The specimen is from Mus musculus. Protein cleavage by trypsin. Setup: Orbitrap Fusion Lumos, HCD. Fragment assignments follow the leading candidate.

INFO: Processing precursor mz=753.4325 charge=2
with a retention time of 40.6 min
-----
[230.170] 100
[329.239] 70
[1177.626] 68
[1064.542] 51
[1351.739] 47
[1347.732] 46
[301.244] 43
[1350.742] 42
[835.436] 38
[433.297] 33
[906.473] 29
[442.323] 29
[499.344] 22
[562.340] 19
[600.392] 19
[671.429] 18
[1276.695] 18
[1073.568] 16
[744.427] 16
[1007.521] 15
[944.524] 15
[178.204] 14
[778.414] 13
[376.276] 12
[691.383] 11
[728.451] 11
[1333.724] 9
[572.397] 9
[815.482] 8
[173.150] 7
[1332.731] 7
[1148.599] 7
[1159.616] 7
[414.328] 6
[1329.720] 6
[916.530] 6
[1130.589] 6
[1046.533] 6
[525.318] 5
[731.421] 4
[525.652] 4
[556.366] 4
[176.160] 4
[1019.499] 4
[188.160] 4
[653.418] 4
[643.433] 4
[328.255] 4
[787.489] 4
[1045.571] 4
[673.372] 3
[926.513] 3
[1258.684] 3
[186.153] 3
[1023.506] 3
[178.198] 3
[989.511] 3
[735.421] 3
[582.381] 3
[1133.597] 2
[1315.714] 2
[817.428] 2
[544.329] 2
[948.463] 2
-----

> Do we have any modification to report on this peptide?
Yes (a TMT 6/10/11-plex tag on the N-terminus and a TMT 6/10/11-plex tag on K11).

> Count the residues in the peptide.
The peptide is 11 residues long.

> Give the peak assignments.
230.170: cleaved tag, 301.244: a1+, 329.239: b1+, 376.276: y1+, 414.328: a2+, 433.297: y2+, 442.323: b2+, 499.344: b3+, 544.329: y3-H2O+, 562.340: y3+, 572.397: a4+, 582.381: b4-H2O+, 600.392: b4+, 643.433: a5+, 653.418: b5-H2O+, 671.429: b5+, 673.372: y4-H2O+, 691.383: y4+, 728.451: b6+, 744.427: precursor-H2O++, 778.414: y5+, 787.489: a7+, 815.482: b7+, 817.428: y6-H2O+, 835.436: y6+, 906.473: y7+, 916.530: a8+, 926.513: b8-H2O+, 944.524: b8+, 989.511: y8-H2O+, 1007.521: y8+, 1045.571: a9+, 1046.533: y9-H2O+, 1064.542: y9+, 1073.568: b9+, 1130.589: b10+, 1159.616: y10-H2O+, 1177.626: y10+

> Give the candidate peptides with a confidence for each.
[+229.1629]-VLGTAGSEEGK[+229.1629] - very high, 99%